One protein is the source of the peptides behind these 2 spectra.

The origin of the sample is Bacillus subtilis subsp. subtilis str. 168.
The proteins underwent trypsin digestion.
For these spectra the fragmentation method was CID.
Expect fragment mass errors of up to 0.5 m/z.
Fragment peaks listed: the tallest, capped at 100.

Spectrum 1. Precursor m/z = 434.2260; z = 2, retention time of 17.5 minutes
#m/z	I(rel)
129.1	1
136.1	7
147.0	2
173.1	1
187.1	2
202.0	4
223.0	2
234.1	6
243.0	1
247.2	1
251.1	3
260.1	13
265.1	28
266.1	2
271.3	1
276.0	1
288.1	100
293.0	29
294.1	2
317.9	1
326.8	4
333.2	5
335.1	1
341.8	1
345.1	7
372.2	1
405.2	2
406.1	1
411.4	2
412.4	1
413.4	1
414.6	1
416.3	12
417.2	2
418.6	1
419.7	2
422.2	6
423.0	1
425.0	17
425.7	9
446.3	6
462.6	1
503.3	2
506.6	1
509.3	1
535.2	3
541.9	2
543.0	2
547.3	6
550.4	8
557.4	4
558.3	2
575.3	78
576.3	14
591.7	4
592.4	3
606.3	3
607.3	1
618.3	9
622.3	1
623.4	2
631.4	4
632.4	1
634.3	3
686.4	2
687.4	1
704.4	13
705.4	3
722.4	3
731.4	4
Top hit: YEELVSK
Reliability: 0.99
Assignments:
147.0 y1
234.1 y2
265.1 a2
288.1 y5^2
293.0 b2
333.2 y3
422.2 b3
423.0 b3 13C
425.0 precursor-H2O^2
446.3 y4
535.2 b4
575.3 y5
576.3 y5 13C
606.3 a5
634.3 b5
686.4 y6-H2O
704.4 y6
705.4 y6 13C

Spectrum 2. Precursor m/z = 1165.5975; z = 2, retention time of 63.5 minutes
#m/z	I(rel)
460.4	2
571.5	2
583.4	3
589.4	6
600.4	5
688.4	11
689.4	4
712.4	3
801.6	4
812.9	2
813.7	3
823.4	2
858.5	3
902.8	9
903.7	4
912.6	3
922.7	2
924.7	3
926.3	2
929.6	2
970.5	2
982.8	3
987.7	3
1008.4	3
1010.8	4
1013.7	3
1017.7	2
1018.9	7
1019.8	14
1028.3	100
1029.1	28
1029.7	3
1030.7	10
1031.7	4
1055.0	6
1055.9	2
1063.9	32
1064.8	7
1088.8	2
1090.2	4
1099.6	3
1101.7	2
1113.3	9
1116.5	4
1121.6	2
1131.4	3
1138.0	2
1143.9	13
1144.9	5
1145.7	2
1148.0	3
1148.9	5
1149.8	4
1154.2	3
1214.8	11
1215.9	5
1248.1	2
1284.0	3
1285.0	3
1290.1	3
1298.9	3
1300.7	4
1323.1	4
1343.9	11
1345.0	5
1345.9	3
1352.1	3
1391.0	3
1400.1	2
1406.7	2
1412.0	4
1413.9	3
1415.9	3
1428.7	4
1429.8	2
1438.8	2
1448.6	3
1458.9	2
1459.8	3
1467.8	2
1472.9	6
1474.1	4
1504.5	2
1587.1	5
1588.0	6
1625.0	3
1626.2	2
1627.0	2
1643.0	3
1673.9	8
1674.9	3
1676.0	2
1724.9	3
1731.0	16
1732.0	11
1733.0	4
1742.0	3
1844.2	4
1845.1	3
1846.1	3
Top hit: GFAPNLGSNEEALQTIVEAIEK
Reliability: 0.99
Assignments:
460.4 y4
583.4 b6-NH3
589.4 y5
600.4 b6
688.4 y6
689.4 y6 13C
801.6 y7
858.5 b9
902.8 y8
903.7 y8 13C
970.5 b10-NH3
987.7 b10
1013.7 y9-NH3
1028.3 y19^2
1030.7 y9
1031.7 y9 13C
1063.9 y20^2
1099.6 b11-NH3
1116.5 b11
1143.9 y10
1144.9 y10 13C
1214.8 y11
1215.9 y11 13C
1300.7 b13
1343.9 y12
1345.0 y12 13C
1428.7 b14
1429.8 b14 13C
1472.9 y13
1474.1 y13 13C
1625.0 b16-H2O
1626.2 b16-H2O 13C
1643.0 b16
1673.9 y15
1674.9 y15 13C
1724.9 b17-NH3
1731.0 y16
1732.0 y16 13C
1742.0 b17

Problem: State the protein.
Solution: Enolase (eno, P37869).

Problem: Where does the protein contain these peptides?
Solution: GFAPNLGSNEEALQTIVEAIEK (207-228), YEELVSK (274-280).

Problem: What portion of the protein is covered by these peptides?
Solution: Coverage = 29/430 residues = 7%.